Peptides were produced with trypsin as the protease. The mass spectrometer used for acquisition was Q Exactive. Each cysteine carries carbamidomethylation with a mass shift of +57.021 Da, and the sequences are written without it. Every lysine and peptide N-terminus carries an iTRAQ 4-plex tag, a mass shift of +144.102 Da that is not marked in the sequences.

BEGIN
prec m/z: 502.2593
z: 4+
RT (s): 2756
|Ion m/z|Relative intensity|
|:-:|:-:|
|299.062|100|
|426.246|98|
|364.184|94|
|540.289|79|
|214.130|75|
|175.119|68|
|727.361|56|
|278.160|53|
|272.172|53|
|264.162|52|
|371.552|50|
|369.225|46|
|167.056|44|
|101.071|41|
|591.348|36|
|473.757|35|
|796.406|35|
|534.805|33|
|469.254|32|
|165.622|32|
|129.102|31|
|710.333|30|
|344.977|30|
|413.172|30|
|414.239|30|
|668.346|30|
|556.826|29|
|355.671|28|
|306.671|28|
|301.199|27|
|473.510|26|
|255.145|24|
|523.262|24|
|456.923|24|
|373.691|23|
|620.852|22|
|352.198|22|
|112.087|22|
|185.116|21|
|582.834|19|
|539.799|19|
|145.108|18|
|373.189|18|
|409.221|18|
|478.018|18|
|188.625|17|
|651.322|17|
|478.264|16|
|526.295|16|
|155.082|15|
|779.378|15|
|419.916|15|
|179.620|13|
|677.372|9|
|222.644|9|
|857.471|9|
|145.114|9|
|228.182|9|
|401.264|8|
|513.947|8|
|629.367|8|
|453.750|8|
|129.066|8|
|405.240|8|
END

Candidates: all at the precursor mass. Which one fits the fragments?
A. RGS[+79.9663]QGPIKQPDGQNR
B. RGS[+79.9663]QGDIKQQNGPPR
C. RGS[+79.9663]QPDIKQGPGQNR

Answer: B

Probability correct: 99%
Fragment matches: imm(Q) at 101.071 | imm(R-NH3) at 112.087 | whole tag at 145.108 | GP internal at 155.082 | y(1) at 175.119 | b(2) 2+ at 179.620 | y(3) 2+ at 185.116 | b(3)-H3PO4 2+ at 214.130 | y(2)-NH3 at 255.145 | y(2) at 272.172 | b(4)-H3PO4 2+ at 278.160 | b(5)-H3PO4 2+ at 306.671 | y(3)-NH3 at 352.198 | b(6)-H3PO4 2+ at 364.184 | y(3) at 369.225 | KQ internal at 401.264 | y(4)-NH3 at 409.221 | b(6) 2+ at 413.172 | y(4) at 426.246 | y(5)-NH3 at 523.262 | y(8)-NH3 2+ at 526.295 | y(8) 2+ at 534.805 | y(5) at 540.289 | b(8)-H3PO4 2+ at 556.826 | y(9)-NH3 2+ at 582.834 | y(9) 2+ at 591.348 | b(9)-H3PO4 2+ at 620.852 | y(6)-NH3 at 651.322 | y(6) at 668.346 | y(11) 2+ at 677.372 | b(6)-H3PO4 at 727.361 | y(7)-NH3 at 779.378 | y(7) at 796.406